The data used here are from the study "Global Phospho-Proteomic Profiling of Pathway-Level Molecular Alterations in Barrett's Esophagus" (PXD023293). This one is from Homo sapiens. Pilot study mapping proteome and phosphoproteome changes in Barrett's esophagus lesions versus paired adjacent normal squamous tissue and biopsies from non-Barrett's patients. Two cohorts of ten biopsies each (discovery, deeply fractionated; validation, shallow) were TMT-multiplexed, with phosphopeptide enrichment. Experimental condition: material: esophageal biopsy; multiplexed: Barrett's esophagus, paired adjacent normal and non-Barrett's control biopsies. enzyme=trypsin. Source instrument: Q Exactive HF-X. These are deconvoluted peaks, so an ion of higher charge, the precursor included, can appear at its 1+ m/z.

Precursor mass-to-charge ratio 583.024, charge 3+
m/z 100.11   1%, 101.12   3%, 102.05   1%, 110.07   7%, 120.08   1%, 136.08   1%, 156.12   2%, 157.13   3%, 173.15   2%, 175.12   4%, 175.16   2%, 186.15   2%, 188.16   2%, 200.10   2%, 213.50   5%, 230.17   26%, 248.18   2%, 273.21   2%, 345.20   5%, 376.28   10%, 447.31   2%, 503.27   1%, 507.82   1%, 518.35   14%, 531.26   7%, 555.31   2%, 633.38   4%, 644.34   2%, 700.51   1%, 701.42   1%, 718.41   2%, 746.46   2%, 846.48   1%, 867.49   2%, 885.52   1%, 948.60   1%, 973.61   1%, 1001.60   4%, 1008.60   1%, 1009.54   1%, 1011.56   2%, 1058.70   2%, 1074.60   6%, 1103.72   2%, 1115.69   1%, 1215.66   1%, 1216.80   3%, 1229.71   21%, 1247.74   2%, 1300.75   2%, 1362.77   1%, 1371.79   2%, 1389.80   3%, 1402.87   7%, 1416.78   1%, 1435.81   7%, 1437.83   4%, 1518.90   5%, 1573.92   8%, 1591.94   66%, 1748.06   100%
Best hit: [+229.1629]-DGEIK[+229.1629]LDAAK[+229.1629]
Probability: 99%
Mods: a TMT 6/10/11-plex tag on the N-terminus, a TMT 6/10/11-plex tag on K5 and a TMT 6/10/11-plex tag on K10
Share of listed intensity explained: 30%
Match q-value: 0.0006
Source protein: Delta-sarcoglycan (SGCD, Q92629)
Order not shown by the fragments: G2-E3
Assignments:
376.28 y1
447.31 y2
518.35 y3
633.38 y4
746.46 y5
1103.72 y6
1216.80 y7
1402.87 y9
345.20 b1
531.26 b3
644.34 b4
1001.60 b5
1229.71 b7
1300.75 b8
1371.79 b9
503.27 a3
973.61 a5
102.05 E immonium
230.17 tag ion